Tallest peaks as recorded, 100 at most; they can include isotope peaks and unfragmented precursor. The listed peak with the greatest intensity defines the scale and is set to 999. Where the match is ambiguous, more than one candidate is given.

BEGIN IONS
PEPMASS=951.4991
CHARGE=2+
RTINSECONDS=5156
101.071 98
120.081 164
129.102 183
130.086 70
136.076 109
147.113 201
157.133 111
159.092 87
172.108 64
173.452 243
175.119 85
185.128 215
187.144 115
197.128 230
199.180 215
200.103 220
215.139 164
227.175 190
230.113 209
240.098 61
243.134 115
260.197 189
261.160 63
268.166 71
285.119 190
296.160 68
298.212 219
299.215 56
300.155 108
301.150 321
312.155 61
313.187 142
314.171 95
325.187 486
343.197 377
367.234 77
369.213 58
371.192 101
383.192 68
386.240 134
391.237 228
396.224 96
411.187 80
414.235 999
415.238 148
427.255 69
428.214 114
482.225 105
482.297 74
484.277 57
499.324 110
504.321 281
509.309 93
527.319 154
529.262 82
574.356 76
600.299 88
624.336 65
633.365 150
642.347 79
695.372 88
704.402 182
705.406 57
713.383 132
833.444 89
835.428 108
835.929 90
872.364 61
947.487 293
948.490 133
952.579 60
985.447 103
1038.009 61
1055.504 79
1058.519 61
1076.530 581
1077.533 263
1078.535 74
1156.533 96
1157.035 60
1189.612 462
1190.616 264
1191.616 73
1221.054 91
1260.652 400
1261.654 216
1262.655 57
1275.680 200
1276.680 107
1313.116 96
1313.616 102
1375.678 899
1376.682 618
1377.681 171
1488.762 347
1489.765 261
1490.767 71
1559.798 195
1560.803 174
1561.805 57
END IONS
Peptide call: LTQAIDALENEAELMLK
Conf.: 0.99
Modified residues: none
Calculated monoisotopic mass: 1900.9816 Da
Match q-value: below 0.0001
From protein: NFACT RNA-binding domain-containing protein (SMUL_3218, A0AA86AQA4)
Location: 204-220
Observed mass: 1900.984 Da
Interpreted peaks: 101.071 [immonium Q]; 129.102 [y1-H2O]; 130.086 [y1-NH3]; 147.113 [y1]; 157.133 [int. AI-CO]; 172.108 [int. QA-CO]; 185.128 [int. AI]; 187.144 [a2]; 197.128 [b2-H2O]; 200.103 [int. QA]; 215.139 [b2]; 230.113 [int. TQ]; 243.134 [int. LE]; 260.197 [y2]; 296.160 [int. ALE-H2O]; 300.155 [int. AID]; 301.150 [int. TQA]; 313.187 [int. QAI]; 314.171 [int. ALE]; 325.187 [b3-H2O]; 343.197 [b3]; 371.192 [int. AIDA]; 386.240 [a4]; 391.237 [y3]; 396.224 [b4-H2O]; 414.235 [b4]; 415.238 [b4 isotope]; 428.214 [int. QAID]; 499.324 [a5]; 504.321 [y4]; 509.309 [b5-H2O]; 527.319 [b5]; 624.336 [b6-H2O]; 633.365 [y5]; 642.347 [b6]; 695.372 [b7-H2O]; 704.402 [y6]; 705.406 [y6 isotope]; 713.383 [b7]; 833.444 [y7]; 835.428 [y15-H2O²⁺]; 835.929 [y15-H2O²⁺ isotope]; 947.487 [y8]; 948.490 [y8 isotope]; 1058.519 [y9-H2O]; 1076.530 [y9]; 1077.533 [y9 isotope]; 1078.535 [y9 2nd isotope]; 1189.612 [y10]; 1190.616 [y10 isotope]; 1191.616 [y10 2nd isotope]; 1260.652 [y11]; 1261.654 [y11 isotope]; 1262.655 [y11 2nd isotope]; 1375.678 [y12]; 1376.682 [y12 isotope]; 1377.681 [y12 2nd isotope]; 1488.762 [y13]; 1489.765 [y13 isotope]; 1490.767 [y13 2nd isotope]; 1559.798 [y14]; 1560.803 [y14 isotope]; 1561.805 [y14 2nd isotope]

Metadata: Species listed for the study: Sulfurospirillum multivorans and Sulfurospirillum cavolei NBRC 109482. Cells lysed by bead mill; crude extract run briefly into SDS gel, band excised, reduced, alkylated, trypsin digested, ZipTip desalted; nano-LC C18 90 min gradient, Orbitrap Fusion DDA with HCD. The sample: material: cells; extract: crude extract, short SDS gel cleanup. Digestion: trypsin. Recorded with HCD fragmentation (instrument: Orbitrap Fusion).